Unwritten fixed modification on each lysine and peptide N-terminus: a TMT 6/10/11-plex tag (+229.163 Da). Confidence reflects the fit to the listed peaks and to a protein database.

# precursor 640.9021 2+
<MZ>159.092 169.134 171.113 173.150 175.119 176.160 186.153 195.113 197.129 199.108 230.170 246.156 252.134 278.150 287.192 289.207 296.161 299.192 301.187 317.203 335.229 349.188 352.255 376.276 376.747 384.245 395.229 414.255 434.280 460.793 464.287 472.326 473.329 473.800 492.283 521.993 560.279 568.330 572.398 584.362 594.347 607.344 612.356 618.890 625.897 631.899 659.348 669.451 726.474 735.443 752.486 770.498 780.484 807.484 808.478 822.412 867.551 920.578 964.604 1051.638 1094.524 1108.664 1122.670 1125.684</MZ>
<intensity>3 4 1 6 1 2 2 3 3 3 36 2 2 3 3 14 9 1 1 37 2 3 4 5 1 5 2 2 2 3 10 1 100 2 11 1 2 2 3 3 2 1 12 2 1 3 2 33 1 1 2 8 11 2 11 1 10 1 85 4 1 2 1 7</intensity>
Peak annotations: y1 376.276; y2 473.329; y3 572.398; y4 669.451; y4++ 335.229; y5 770.498; y6 867.551; y6++ 434.280; y7 964.604; b1 317.203; b2 414.255; b4 612.356; b6 808.478; y5-H2O 752.486; y5-H2O++ 376.747; y7-H2O++ 473.800; b4-H2O 594.347; a1 289.207; a4 584.362; a6 780.484; precursor-H2O++ 631.899; internal PV-CO 169.134; internal PT-CO 171.113; internal PP 195.113; internal PV 197.129; internal PT 199.108; internal PPT-H2O 278.150; internal PPT 296.161; internal PTPV 395.229; internal PPTPV 492.283; intact tag 230.170
Peptide call: SPPTPVPK (99%)
PTMs: only the fixed ones
Calculated mass: 1279.7906 Da
Bonds covered: 7 of 7
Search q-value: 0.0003
Neutral mass: 1279.790 Da
Stretches of unproven order: none

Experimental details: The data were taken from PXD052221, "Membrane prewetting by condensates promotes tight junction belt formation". Species sampled: Canis lupus familiaris. Time-resolved APEX2 proximity proteomics of ZO-1 in MDCK-II cells after a calcium switch, to follow how tight junction composition changes during belt assembly. Samples are compared with the calcium-depleted state (time zero) using TMT10plex labelling. Recorded for this sample: strain: MDCK-II. The enzyme used for digestion was trypsin. Recorded on Orbitrap Fusion Lumos.